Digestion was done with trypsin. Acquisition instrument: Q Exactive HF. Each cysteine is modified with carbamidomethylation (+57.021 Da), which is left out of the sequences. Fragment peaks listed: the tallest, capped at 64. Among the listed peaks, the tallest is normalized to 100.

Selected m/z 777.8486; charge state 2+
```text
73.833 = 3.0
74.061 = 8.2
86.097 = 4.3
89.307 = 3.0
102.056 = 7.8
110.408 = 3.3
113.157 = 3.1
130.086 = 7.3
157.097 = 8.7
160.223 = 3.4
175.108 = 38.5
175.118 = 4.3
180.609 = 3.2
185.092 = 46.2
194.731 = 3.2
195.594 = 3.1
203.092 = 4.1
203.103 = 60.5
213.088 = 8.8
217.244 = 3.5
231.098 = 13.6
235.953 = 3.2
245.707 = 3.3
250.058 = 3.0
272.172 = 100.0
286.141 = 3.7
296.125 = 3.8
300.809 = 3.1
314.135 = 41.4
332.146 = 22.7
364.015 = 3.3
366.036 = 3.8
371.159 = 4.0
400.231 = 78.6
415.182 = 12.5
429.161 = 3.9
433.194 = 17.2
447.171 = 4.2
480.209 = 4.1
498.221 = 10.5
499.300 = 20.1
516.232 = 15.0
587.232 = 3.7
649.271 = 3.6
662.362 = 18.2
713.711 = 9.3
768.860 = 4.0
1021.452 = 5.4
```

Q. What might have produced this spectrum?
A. TTETTDEDYVQPR
Confidence in the match: confident

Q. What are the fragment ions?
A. 74.061 (a1+) | 102.056 (immonium E) | 175.108 (a2+) | 175.118 (y1+) | 185.092 (b2-H2O+) | 203.103 (b2+) | 213.088 (int(TE-H2O)) | 231.098 (int(TE)) | 272.172 (y2+) | 314.135 (b3-H2O+) | 332.146 (b3+) | 400.231 (y3+) | 415.182 (b4-H2O+) | 433.194 (b4+) | 447.171 (int(ETTD)) | 499.300 (y4+) | 516.232 (b5-H2O+) | 649.271 (b6+) | 662.362 (y5+) | 1021.452 (y8+)

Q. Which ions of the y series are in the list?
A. y1, y2, y3, y4, y5 and y8.

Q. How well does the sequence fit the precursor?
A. m/z calculated: 777.8495. Resulting error: -1.2 ppm.